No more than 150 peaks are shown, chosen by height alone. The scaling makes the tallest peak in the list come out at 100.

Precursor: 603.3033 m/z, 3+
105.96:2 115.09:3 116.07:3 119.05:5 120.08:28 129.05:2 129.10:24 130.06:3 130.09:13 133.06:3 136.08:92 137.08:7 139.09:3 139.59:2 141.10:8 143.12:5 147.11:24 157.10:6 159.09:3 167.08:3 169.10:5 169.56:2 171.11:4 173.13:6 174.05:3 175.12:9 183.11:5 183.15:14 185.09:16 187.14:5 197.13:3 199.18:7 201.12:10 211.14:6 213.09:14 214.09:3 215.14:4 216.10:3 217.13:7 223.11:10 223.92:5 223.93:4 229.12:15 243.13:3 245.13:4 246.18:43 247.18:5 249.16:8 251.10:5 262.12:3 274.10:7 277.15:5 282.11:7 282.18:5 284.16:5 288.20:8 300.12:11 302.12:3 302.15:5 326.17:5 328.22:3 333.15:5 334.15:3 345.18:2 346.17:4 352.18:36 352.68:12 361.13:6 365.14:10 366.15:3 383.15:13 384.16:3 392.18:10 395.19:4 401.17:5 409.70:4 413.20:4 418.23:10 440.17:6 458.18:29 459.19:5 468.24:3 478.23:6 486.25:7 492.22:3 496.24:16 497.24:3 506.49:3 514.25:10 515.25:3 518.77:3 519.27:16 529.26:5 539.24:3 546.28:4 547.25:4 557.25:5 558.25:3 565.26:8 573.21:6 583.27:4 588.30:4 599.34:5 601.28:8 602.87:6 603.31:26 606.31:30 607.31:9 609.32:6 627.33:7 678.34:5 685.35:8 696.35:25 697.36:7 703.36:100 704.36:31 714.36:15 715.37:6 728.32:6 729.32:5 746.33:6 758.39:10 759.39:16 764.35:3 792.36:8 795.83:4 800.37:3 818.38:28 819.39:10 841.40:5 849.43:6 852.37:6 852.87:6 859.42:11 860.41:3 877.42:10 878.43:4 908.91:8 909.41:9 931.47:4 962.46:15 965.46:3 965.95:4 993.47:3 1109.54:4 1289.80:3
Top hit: LPDSTLSYLDPSTGDVK (99%)
Formula: C79H126N18O30; Precursor error: -0.4 ppm; Intensity explained: 68%; Backbone bonds with an ion: 14 of 16; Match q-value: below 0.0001; Neutral mass: 1806.888 Da
Fragment ions:
147.11,y1+
246.18,y2+
418.23,y4+
519.27,y5+
606.31,y6+
703.36,y7+
352.18,y7++
818.38,y8+
409.70,y8++
931.47,y9+
211.14,b2+
326.17,b3+
413.20,b4+
514.25,b5+
627.33,b6+
714.36,b7+
877.42,b8+
129.10,y1-H2O+
130.09,y1-NH3+
588.30,y6-H2O+
685.35,y7-H2O+
800.37,y8-H2O+
395.19,b4-H2O+
496.24,b5-H2O+
609.32,b6-H2O+
696.35,b7-H2O+
859.42,b8-H2O+
183.15,a2+
486.25,a5+
599.34,a6+
849.43,a8+
157.10,internal-PS-CO
167.08,internal-PS-H2O
173.13,internal-LS-CO
183.11,internal-LS-H2O
185.09,internal-PS
187.14,internal-TL-CO
197.13,internal-TL-H2O
201.12,internal-LS
213.09,internal-PD
215.14,internal-TL
223.11,internal-SY-CO
229.12,internal-LD
249.16,internal-YL-CO
251.10,internal-SY
274.10,internal-TGD
277.15,internal-YL
282.11,internal-PDS-H2O
300.12,internal-PDS
361.13,internal-STGD
392.18,internal-YLD
401.17,internal-PDST
458.18,internal-PSTGD
557.25,internal-PSTGDV
601.28,internal-PDSTLS
136.08,imm. Y
137.08,imm. Y isotope
214.09,internal-PD isotope
247.18,y2+ isotope
352.68,y7++ isotope
459.19,internal-PSTGD isotope
497.24,b5-H2O+ isotope
515.25,b5+ isotope
607.31,y6+ isotope
697.36,b7-H2O+ isotope
704.36,y7+ isotope
715.37,b7+ isotope
819.39,y8+ isotope
860.41,b8-H2O+ isotope
878.43,b8+ isotope

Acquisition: Sample conditions: organism: Arabidopsis thaliana; strain: Col-0; material: purified chloroplasts from rosette leaves; time: about 9 weeks after sowing; medium: potting mix, short day (10 h light); extract: PreOmics iST lysis, S-trap tryptic digest. Cleaved with trypsin. Setup: Q Exactive HF, HCD.